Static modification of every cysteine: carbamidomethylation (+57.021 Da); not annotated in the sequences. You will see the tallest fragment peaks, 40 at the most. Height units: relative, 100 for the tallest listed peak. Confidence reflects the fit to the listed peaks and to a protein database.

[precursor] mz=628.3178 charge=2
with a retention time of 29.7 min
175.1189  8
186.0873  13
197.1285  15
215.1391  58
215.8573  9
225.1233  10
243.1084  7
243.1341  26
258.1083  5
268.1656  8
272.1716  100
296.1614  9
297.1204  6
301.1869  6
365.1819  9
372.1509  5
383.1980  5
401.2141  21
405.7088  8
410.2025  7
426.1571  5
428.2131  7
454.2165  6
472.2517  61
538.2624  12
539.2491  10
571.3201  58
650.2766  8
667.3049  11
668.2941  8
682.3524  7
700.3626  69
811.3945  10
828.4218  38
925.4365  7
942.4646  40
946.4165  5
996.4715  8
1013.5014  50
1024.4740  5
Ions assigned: 175.1189 (y1), 186.0873 (internal-AN), 215.1391 (a2), 225.1233 (b2-H2O), 243.1084 (internal-NQ), 243.1341 (b2), 258.1083 (internal-QE), 272.1716 (y2), 296.1614 (b3-H2O), 372.1509 (internal-NQE), 401.2141 (y3), 405.7088 (y7-H2O^2), 410.2025 (b4-H2O), 428.2131 (b4), 472.2517 (y4), 538.2624 (b5-H2O), 539.2491 (b5-NH3), 571.3201 (y5), 667.3049 (b6-H2O), 668.2941 (b6-NH3), 682.3524 (y6-H2O), 700.3626 (y6), 811.3945 (y7-NH3), 828.4218 (y7), 925.4365 (y8-NH3), 942.4646 (y8), 996.4715 (y9-NH3), 1013.5014 (y9)
ID: ELANQEVAEPR [99%]
Calculated monoisotopic mass: 1254.6204 Da
Precursor error: +0.5 ppm
Matched intensity: 88%
Protein match: LRR binding FLII interacting protein 1 (LRRFIP1, A0A3Q1MHP5)
Organism: Bos taurus

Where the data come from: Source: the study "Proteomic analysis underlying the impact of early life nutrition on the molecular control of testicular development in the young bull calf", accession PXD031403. The specimen is from Bos taurus. Sample conditions: material: testes parenchyma. The digest was prepared with trypsin. Fragmentation was carried out by HCD, with Q Exactive as the instrument.